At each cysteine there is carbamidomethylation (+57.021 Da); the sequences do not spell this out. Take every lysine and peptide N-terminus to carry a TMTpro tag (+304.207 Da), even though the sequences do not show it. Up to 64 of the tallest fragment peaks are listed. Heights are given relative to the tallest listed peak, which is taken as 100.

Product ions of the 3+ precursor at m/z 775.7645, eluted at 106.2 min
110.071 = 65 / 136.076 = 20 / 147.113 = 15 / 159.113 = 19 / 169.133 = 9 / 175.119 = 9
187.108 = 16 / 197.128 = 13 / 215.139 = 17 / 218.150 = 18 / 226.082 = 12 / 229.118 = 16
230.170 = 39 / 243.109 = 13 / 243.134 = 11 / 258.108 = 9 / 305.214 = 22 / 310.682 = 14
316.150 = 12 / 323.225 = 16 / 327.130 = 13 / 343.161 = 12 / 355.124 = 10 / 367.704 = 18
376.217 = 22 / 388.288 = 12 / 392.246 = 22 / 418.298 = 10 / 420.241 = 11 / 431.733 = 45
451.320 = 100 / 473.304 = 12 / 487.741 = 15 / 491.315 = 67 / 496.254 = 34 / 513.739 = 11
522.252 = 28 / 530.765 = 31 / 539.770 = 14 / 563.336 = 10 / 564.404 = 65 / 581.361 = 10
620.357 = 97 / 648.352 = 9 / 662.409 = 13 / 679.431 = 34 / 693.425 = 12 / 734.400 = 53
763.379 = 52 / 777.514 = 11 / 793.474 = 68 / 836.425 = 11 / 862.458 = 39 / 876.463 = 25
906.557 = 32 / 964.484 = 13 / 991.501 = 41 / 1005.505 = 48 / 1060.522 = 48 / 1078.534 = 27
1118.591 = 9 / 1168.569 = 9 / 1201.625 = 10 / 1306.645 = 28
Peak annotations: 451.320 [y1], 564.404 [y2], 679.431 [y3], 793.474 [y4], 906.557 [y5], 392.246 [b1], 491.315 [b2], 620.357 [b3], 734.400 [b4], 862.458 [b5], 991.501 [b6], 1078.534 [b7], 1306.645 [b9], 662.409 [y3-NH3], 473.304 [b2-H2O], 1060.522 [b7-H2O], 159.113 [int. SV-CO], 187.108 [int. SV], 215.139 [int. EI-CO], 229.118 [int. VE], 243.109 [int. NQ], 243.134 [int. EI], 258.108 [int. QE], 316.150 [int. ESV], 343.161 [int. VEN], 305.214 [cleaved tag]
Likeliest peptide: SVENQESVEIINDLK [99%]
Modifications: only the fixed ones; Molecular formula: C88[13C]14H171N21[15N]4O35; Calculated monoisotopic mass: 2324.2721 Da; Matched intensity: 55%; Cleavages seen: 13 of 14; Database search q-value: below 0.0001; Source protein: Protein ELYS (AHCTF1, Q8WYP5); Location: 1878-1892; Organism: Homo sapiens; Neutral mass: 2324.272 Da

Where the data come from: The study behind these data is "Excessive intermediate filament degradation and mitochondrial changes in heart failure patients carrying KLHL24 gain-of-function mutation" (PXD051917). Biological source: Homo sapiens. Digested with trypsin. Acquired on Orbitrap Exploris 480 with HCD.